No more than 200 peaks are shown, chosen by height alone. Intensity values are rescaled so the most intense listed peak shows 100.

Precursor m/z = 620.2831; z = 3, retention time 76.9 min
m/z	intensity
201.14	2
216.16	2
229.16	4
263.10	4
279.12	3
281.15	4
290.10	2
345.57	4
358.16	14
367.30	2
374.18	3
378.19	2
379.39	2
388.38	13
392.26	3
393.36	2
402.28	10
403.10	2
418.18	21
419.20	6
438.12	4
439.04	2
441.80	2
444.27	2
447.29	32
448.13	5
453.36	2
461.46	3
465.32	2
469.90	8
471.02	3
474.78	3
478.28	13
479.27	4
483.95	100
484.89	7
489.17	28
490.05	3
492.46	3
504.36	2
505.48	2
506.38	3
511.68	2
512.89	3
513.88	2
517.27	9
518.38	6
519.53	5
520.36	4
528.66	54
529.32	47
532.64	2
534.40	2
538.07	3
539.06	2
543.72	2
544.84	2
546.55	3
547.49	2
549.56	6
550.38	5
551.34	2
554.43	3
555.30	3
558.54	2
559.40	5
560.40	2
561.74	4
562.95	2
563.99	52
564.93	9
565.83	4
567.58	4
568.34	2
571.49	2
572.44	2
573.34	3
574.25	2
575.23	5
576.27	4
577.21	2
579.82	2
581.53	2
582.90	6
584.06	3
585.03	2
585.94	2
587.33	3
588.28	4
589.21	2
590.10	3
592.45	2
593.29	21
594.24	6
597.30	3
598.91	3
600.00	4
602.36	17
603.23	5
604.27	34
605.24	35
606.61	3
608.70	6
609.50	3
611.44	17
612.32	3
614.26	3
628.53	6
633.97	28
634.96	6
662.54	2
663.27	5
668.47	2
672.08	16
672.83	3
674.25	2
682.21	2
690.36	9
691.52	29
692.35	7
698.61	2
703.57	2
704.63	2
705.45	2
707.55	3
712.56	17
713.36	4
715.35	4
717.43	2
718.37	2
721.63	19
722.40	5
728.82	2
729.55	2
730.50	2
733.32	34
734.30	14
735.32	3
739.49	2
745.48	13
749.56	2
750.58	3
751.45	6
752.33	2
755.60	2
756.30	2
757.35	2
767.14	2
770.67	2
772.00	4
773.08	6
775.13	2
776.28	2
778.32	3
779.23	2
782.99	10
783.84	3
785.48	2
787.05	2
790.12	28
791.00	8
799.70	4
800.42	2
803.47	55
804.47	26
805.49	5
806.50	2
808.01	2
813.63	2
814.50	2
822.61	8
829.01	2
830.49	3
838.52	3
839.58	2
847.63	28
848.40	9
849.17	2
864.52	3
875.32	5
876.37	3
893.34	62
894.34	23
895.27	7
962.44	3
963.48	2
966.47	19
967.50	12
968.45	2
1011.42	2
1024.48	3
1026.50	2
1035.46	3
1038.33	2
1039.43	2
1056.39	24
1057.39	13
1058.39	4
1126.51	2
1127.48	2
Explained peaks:
  216.16 b2
  281.15 y2
  402.28 b7²⁺
  418.18 y3
  419.20 y3 13C
  447.29 y7²⁺
  478.28 b4
  479.27 b4 13C
  483.95 b8²⁺
  517.27 y4
  528.66 y8²⁺
  563.99 b9²⁺
  593.29 b5
  594.24 b5 13C
  604.27 y5
  633.97 y10²⁺
  672.08 b11²⁺
  690.36 b6
  691.52 y11²⁺
  712.56 b12-H2O²⁺
  721.63 b12²⁺
  733.32 y6
  734.30 y6 13C
  790.12 b13²⁺
  803.47 b7
  804.47 b7 13C
  822.61 y13²⁺
  847.63 b14²⁺
  893.34 y7
  894.34 y7 13C
  966.47 b8
  967.50 b8 13C
  1056.39 y8
  1057.39 y8 13C
  1126.51 b9
Assignment: SKVYDPLYC[Carbamidomethyl]ESVHN[Deamidated]F, firm
Formula: C84H119N19O27S
Calculated mass: 1857.8244 Da
Intensity explained: 56%
Bonds covered: 12 of 14
Protein match: Prostatic acid phosphatase (ACP3, P15309)
Residues: 207-221
Protein's organism: Homo sapiens
Residues the ladder does not order: S1-K2, V3-Y4

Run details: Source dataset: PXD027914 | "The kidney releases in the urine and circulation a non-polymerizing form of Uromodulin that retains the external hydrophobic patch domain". This sample is of Homo sapiens origin. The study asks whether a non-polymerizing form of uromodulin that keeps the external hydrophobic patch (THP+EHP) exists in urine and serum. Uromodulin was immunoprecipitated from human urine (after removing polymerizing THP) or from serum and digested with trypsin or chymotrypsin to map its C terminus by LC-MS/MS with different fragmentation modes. Recorded for this sample: method: Orbitrap Fusion Lumos, chymotrypsin digest, CID. Enzyme: chymotrypsin. Fragmentation: CID. Fragment m/z values are accurate only to about 0.5.